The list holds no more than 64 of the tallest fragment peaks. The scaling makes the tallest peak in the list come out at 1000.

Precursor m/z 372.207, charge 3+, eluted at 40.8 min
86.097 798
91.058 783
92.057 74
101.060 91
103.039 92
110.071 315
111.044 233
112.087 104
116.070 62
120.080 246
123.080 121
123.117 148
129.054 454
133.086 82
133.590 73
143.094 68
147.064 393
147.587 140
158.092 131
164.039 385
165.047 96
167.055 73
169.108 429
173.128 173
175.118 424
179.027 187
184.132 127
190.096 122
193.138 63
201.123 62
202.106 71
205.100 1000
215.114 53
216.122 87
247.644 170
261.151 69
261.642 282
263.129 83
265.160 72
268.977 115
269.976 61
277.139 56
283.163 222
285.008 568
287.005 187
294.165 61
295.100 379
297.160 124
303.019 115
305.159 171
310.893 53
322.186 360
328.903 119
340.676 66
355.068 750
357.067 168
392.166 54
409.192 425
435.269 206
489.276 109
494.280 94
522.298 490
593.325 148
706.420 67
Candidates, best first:
* HRDLASLFR - confident
Formula: C49H79N17O13
Theoretical neutral mass: 1113.6043 Da
Matched intensity: 43%
Organism: Nitrospira moscoviensis
Measured neutral mass: 1113.599 Da
Explained peaks:
205.10 b3²⁺
86.10 L/I immonium
522.30 y4
409.19 b3
175.12 y1
322.19 y2
110.07 H immonium
261.64 b4²⁺
120.08 F immonium
435.27 y3
173.13 int(SL-CO)
305.16 y2-NH3
147.59 b2²⁺
158.09 y1-NH3
297.16 b5²⁺
489.28 y8²⁺
112.09 R-NH3 immonium
706.42 y6
340.68 b6²⁺
201.12 int(SL)
294.17 b2
277.14 b2-NH3
392.17 b3-NH3

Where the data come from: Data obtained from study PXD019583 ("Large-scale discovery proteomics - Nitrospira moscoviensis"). Taxon: Nitrospira moscoviensis. Sample conditions: run type: fraction series; strain: M-1; genome: NZ_CP011801.1; material: cells; medium: NOB mineral salts medium with nitrite; setting: membrane bioreactor, steady state; extract: soluble protein fraction, high pH reversed-phase fractionated; fraction: high pH fraction 8. Proteolysis was carried out with trypsin. Data acquired on Q Exactive.